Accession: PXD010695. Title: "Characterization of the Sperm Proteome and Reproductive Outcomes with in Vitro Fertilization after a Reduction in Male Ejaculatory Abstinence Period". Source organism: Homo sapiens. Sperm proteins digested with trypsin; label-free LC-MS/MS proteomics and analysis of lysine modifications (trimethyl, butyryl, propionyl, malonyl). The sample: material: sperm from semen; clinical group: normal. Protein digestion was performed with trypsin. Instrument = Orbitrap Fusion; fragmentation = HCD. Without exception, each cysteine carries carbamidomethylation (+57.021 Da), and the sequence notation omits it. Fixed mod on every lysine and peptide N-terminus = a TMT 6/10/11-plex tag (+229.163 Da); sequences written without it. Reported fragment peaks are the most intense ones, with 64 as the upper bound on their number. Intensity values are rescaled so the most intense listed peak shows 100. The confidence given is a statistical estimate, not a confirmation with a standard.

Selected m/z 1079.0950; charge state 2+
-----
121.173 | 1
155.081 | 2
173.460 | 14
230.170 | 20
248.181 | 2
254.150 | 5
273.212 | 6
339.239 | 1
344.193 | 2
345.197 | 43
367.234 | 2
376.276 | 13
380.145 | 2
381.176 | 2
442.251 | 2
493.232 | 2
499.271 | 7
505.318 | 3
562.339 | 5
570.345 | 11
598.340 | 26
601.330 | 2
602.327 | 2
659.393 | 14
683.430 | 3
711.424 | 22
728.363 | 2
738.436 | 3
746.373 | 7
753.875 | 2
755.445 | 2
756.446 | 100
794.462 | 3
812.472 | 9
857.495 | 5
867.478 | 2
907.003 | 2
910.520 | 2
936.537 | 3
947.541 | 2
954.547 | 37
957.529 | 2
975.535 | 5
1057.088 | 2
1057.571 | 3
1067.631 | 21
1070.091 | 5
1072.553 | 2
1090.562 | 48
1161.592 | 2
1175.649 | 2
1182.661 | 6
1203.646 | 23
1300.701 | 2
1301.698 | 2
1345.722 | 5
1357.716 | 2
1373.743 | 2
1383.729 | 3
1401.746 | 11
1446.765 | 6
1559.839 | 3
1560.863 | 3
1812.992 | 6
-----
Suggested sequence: DPGVITYDLPTPPGEK
Conf.: confident
PTMs: only the fixed ones; Precursor mass error: -0.8 ppm; Matched intensity: 90%; Bond coverage: 15 of 15; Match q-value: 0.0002; Source protein: Valine--tRNA ligase (VARS1, P26640); Protein positions: 274-289
Annotated peaks: 756.446 (y5) | 1090.562 (b8) | 345.197 (b1) | 954.547 (y7) | 598.340 (b4) | 1203.646 (b9) | 711.424 (b5) | 1067.631 (y8) | 230.170 (cleaved tag) | 659.393 (y4) | 376.276 (y1) | 1401.746 (b11) | 570.345 (a4) | 812.472 (b6) | 499.271 (b3) | 1446.765 (y11) | 1182.661 (y9) | 1812.992 (y15) | 857.495 (y6) | 975.535 (b7) | 562.339 (y3) | 1345.722 (y10) | 1070.091 (p-H2O++) | 254.150 (int(PGV)) | 505.318 (y2) | 683.430 (a5) | 1559.839 (y12) | 1383.729 (b11-H2O) | 794.462 (b6-H2O) | 936.537 (y7-H2O) | 738.436 (y5-H2O) | 367.234 (int(PGVI)) | 493.232 (int(ITYD)) | 957.529 (b7-H2O) | 1175.649 (a9) | 1301.698 (b10 isotope) | 155.081 (int(PG)) | 1300.701 (b10) | 442.251 (b2) | 947.541 (a7) | 1373.743 (a11) | 381.176 (int(PPGE)) | 907.003 (y15++) | 1072.553 (b8-H2O) | 380.145 (int(TYD))